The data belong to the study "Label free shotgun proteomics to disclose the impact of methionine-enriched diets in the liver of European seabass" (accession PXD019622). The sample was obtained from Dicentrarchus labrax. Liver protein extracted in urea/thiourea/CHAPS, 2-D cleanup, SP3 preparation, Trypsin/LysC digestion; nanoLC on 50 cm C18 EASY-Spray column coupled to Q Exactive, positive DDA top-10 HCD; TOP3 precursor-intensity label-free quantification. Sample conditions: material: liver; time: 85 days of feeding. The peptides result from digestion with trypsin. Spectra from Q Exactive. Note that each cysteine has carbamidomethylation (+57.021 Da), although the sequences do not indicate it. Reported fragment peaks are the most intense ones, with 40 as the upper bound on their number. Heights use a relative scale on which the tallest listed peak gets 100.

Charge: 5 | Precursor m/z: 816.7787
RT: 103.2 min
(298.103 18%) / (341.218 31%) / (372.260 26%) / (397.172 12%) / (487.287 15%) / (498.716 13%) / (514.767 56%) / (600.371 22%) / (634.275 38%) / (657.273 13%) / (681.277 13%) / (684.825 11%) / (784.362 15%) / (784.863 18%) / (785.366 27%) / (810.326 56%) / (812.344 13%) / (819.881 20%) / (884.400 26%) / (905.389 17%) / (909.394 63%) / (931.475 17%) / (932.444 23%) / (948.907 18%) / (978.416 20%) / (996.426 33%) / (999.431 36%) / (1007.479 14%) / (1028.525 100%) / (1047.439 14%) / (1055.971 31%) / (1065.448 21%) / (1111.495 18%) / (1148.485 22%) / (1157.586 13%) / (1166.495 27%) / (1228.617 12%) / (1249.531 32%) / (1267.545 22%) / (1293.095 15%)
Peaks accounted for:
372.26 → y3
487.29 → y4
600.37 → y5
931.48 → y8
1028.53 → y9
514.77 → y9++
784.36 → y20+++
1293.10 → y22++
932.44 → y24+++
681.28 → b6
810.33 → b7
909.39 → b8
996.43 → b9
498.72 → b9++
298.10 → b3-H2O
397.17 → b4-H2O
978.42 → b9-H2O
1065.45 → b10-H2O
1166.50 → b11-H2O
1267.55 → b12-H2O
634.28 → b12-H2O++
657.27 → internal PDSELD
Assignment: [Acetyl]-ADSVEHEVSSTTPLFSEEVHHYQAEAEPDSELDKPK
Confidence: 0.90
Competing matches: -
Error: +0.4 ppm
Matched intensity: 63%
Bond coverage: 12 of 35
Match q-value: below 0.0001
Source protein: Reticulon (LOC127350257, A0A8P4G919)
Organism: Dicentrarchus labrax
Residues whose order the peaks leave open: A1-H6, S10-T12, P13-L14, F15-S16, E17-E27, D29-E31, K34-K36